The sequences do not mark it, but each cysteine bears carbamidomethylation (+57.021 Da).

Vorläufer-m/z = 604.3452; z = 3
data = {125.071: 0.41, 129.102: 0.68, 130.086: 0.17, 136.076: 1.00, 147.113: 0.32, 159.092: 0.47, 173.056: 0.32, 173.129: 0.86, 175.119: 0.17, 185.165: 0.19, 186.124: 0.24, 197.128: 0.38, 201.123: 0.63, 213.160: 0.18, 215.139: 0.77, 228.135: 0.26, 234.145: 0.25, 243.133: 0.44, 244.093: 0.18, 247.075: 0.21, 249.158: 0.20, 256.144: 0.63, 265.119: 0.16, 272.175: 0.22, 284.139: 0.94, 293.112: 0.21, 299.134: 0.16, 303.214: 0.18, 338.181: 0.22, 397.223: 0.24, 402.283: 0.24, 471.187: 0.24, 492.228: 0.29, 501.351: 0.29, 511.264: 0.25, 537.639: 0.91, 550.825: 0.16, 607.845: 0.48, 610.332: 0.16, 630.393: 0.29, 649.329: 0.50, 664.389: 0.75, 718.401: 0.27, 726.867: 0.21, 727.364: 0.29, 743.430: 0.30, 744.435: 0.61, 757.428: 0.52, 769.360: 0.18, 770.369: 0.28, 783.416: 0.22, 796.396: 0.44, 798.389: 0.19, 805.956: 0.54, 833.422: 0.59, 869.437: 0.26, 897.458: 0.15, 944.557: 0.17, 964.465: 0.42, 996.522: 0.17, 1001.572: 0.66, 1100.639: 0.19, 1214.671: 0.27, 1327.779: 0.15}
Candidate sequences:
* ISPWINVGSLNEVVRK 99%
Modified residues: none | Formula: C82H135N23O23 | Monoisotopic mass: 1810.0101 Da | Intensity explained: 43% | Backbone bonds with an ion: 13 of 15 | Taxon: Nematostella vectensis | Measured neutral mass: 1810.014 Da | Stretches of unproven order: I1-S2, S9-L10
Assignments: 129.102: y1-18, 130.086: y1-17, 147.113: y1, 159.092: Imm-W, 173.129: a2, 201.123: b2, 303.214: y2, 397.223: int(PWI), 402.283: y3, 501.351: y4, 511.264: int(PWIN), 537.639: y14^3, 550.825: y10^2, 607.845: y11^2, 610.332: int(PWINV), 630.393: y5, 664.389: y12^2, 744.435: y6, 757.428: y13^2, 805.956: y14^2, 944.557: y8, 1001.572: y9, 1100.639: y10, 1327.779: y12

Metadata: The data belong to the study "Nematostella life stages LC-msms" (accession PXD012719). The sample was sourced from Nematostella vectensis. Proteins were cut into peptides with trypsin. The peptide ions were fragmented by HCD; the mass spectrometer was Q Exactive.